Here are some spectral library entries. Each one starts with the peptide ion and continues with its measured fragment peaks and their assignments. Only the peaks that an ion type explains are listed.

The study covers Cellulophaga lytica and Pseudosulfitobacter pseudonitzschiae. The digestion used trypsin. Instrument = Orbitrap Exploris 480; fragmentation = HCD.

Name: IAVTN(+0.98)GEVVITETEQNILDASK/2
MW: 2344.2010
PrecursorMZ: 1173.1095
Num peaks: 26
101.071 318 immonium Q
129.102 225 y1-H2O
147.113 148 y1
185.128 438 b2
284.195 288 b3
305.180 170 y3
367.232 191 b4-H2O
403.146 177 internal-TN(+0.98)GE
420.203 310 y4
533.288 353 y5
668.316 148 b7-H2O
686.333 307 b7
760.417 159 y7
785.409 413 b8
884.463 292 b9
1118.558 365 y10
1119.554 421 y10 isotope
1164.574 195 precursor-NH3++
1165.076 329 precursor-NH3++ isotope
1210.629 198 b12-NH3
1247.594 287 y11
1348.670 765 y12
1349.674 999 y12 isotope
1444.724 159 y13-NH3
1461.747 487 y13
1560.785 287 y14
Estimated confidence: 0.95